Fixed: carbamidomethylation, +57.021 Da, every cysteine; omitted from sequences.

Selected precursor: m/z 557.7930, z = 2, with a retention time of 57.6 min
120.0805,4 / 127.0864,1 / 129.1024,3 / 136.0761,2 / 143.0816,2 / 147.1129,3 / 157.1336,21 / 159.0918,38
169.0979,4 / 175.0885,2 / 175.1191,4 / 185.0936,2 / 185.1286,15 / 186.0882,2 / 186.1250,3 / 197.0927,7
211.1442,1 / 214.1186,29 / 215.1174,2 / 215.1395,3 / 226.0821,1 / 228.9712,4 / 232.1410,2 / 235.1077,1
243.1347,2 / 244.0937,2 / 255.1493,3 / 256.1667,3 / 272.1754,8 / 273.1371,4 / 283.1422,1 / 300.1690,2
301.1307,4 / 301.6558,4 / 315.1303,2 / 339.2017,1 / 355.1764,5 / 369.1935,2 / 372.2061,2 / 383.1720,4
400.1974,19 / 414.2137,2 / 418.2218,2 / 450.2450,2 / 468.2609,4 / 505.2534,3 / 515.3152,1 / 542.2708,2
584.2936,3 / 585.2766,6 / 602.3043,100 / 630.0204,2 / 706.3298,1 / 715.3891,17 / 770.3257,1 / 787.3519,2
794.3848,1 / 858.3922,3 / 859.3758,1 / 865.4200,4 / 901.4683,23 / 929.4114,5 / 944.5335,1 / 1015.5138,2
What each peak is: 602.3043 y5, 159.0918 W immonium, 214.1186 b2, 901.4683 y7, 400.1974 b3, 715.3891 y6, 272.1754 int. WI-CO, 197.0927 b2-NH3, 585.2766 y5-NH3, 175.1191 y1, 383.1720 b3-NH3, 301.6558 y5(2+), 273.1371 int. NW-CO, 301.1307 int. NW, 584.2936 y5-H2O, 186.1250 a2, 505.2534 y4, 1015.5138 y8, 414.2137 int. NWI, 232.1410 y2, 300.1690 int. WI, 185.0936 int. PS, 418.2218 y3, 372.2061 a3, 211.1442 int. IP
Assignment: VNWIPSWGR
Match confidence: 99%
Runners-up: none close
Elemental formula: C53H75N15O12
Bonds covered: 8 of 8
Precursor neutral mass: 1113.571 Da

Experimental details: Sample conditions: organism: Metallosphaera javensis and Candidatus Micrarchaeota ARM-1; material: whole cells; treatment: co-culture with symbiont ARM-1. Protease for the digest: trypsin. Recorded with HCD fragmentation (instrument: Orbitrap Exploris 480).